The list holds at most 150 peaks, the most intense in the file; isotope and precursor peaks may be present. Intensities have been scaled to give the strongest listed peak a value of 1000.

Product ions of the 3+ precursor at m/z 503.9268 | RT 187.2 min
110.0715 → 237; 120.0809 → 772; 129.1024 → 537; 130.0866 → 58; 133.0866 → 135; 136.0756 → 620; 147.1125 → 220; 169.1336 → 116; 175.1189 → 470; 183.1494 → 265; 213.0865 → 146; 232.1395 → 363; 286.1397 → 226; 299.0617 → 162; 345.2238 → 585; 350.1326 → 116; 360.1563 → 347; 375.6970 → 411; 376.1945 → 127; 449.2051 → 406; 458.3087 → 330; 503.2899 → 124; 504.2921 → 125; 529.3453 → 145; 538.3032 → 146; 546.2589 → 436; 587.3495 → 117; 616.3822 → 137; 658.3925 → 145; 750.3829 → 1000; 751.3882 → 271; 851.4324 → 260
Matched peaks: y1 +K at 147.1125, y4 +FML at 538.3032, y6 +PD at 750.3829, y6++ at 375.6970, y7 +T at 851.4324, b3 +VGE at 286.1397, b4 +Y at 449.2051, b5 +P at 546.2589, y1-NH3 at 130.0866, a2 at 129.1024, int PD at 213.0865, int GEY at 350.1326, int PDF at 360.1563, immonium F at 120.0809, immonium Y at 136.0756, y6 13C at 751.3882
Candidate peptides:
#1 VGEYPITPDFMLK (0.99)
Formula: C71H108N14O20S
Precursor mass error: +0.0 ppm
Backbone bonds with an ion: 7 of 12
Source protein: Phosphoglucosamine mutase (glmM, Q88DV3)
Protein positions: 15-27
Measured neutral mass: 1508.759 Da
Order taken from the database: V1-E3, P8-D9, F10-L12

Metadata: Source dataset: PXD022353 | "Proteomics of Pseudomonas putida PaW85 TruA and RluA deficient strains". Taxon: Pseudomonas putida KT2440. The digesting enzyme was trypsin. The instrument in this experiment was LTQ Orbitrap XL.